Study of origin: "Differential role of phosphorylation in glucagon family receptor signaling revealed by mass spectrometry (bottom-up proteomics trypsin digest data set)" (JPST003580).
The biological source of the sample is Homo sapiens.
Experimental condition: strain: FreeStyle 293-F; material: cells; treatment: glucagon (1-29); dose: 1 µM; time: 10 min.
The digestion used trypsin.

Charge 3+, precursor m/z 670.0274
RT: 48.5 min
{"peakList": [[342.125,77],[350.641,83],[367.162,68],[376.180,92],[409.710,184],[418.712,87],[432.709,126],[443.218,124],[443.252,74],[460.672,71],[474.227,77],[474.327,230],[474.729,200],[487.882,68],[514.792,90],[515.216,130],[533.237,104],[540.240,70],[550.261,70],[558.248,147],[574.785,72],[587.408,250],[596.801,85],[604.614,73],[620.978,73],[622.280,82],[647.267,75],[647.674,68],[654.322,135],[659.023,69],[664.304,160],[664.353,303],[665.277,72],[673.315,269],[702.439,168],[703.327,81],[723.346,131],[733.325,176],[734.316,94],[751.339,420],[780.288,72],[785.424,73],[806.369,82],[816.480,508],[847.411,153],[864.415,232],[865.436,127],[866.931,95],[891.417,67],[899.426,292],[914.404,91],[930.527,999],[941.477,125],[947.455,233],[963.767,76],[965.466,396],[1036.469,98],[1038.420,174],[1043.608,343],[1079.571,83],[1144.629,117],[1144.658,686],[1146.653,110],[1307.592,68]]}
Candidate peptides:
1) [+57.0215]-NSKYNSLTINNDITLLK | 55%
2) NSK[+57.0215]YNSLTINNDITLLK | 5%
Observed mass: 2007.060 Da
What each peak is (first sequence): 367.162 b6-H2O++, 432.709 b7++, 443.252 internal DITL, 474.227 b8-H2O++, 474.327 y4, 474.729 b8-NH3++, 533.237 b4-NH3, 550.261 b4, 587.408 y5, 596.801 b10++, 664.304 b5, 664.353 p-NH3+++, 702.439 y6, 733.325 b6-H2O, 734.316 b6-NH3, 751.339 b6, 816.480 y7, 864.415 b7, 930.527 y8, 947.455 b8-H2O, 965.466 b8, 1043.608 y9, 1144.658 y10